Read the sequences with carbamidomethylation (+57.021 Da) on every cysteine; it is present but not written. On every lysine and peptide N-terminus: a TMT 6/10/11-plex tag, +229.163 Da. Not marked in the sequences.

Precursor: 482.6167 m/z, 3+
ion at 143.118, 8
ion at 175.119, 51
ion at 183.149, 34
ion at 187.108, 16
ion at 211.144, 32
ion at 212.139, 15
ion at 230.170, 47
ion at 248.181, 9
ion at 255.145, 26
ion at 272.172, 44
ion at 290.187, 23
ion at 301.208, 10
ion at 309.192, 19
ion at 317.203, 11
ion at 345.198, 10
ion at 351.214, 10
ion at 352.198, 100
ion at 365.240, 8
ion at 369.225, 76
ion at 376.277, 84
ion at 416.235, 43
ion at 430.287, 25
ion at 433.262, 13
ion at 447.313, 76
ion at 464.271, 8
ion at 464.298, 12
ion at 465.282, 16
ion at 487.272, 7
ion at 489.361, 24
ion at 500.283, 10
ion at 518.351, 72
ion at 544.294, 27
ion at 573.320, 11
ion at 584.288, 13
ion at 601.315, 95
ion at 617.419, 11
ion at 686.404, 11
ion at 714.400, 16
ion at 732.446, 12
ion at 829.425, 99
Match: ADQGLDVAAK
Estimated probability: 99%
Molecular formula: C57[13C]8H110N14[15N]2O20
Calculated monoisotopic mass: 1444.8291 Da
Intensity explained: 53%
Backbone bonds with an ion: 9 of 9
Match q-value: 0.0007
From protein: Microtubule-associated protein 2 (Map2, P15146)
Protein's organism: Rattus norvegicus
Stretches of unproven order: none
Fragment ions: 230.170 intact tag | 301.208 b1 | 376.277 y1 | 416.235 b2 | 430.287 y2-NH3 | 447.313 y2 | 518.351 y3 | 544.294 b3 | 573.320 y9++ | 584.288 b4-NH3 | 601.315 b4 | 617.419 y4 | 686.404 a5 | 714.400 b5 | 732.446 y5 | 829.425 b6

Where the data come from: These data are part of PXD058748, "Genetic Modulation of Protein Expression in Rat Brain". Sample species: Rattus norvegicus. Sample conditions: material: whole brain. The digest was prepared with trypsin. Precursors were fragmented using HCD; instrument: Orbitrap Fusion.